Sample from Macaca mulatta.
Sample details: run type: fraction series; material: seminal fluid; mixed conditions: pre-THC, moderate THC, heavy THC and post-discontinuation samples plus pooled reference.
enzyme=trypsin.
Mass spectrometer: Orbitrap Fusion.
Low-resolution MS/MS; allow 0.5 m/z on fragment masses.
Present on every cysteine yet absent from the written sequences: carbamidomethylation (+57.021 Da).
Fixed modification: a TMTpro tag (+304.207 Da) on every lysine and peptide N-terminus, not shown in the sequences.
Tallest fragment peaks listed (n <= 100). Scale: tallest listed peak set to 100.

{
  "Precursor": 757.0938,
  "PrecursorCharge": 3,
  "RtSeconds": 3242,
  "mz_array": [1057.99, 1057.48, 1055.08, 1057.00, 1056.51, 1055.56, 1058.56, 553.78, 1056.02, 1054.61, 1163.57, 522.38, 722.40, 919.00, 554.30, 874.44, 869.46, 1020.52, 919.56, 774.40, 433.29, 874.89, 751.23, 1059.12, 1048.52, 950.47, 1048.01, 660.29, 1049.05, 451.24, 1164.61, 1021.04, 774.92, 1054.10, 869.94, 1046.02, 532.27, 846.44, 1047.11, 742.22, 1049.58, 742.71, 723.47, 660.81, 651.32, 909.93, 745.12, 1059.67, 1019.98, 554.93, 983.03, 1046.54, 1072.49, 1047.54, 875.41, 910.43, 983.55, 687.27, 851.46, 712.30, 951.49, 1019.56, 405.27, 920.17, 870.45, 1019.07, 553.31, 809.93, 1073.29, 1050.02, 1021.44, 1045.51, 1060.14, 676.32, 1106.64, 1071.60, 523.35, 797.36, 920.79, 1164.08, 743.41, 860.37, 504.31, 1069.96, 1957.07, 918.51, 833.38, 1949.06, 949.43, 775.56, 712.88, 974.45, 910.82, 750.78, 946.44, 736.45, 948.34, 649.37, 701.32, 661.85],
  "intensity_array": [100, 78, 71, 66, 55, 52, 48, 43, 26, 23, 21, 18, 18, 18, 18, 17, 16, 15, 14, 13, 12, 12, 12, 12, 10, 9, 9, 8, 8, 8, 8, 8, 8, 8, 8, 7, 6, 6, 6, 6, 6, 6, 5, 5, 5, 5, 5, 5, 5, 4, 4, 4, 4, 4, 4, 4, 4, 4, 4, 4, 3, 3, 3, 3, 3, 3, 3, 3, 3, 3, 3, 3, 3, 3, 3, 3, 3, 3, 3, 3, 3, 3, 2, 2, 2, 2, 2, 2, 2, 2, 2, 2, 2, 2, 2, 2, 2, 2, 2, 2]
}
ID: QVGSGITTDRVEAEAK (very high, 99%)
PTMs: only the fixed ones
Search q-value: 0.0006
Order not shown by the fragments: G3-S4, G5-I6
Annotated peaks: y1 451.24 | y2 522.38 | y4 722.40 | y5 851.46 | y6 950.47 | y7 1106.64 | y7 2+ 553.78 | y10 2+ 712.30 | y12 2+ 797.36 | y14 2+ 869.46 | y15 2+ 919.00 | b1 433.29 | b2 532.27 | b4 676.32 | b6 846.44 | b8 1048.52 | b9 1163.57 | b10 2+ 660.29 | b12 2+ 774.40 | b13 2+ 809.93 | b14 2+ 874.44 | y5-H2O 833.38 | a1 405.27 | a8 1020.52 | precursor-H2O 3+ 751.23 | y2 M+1 523.35 | y4 M+1 723.47 | y6 M+1 951.49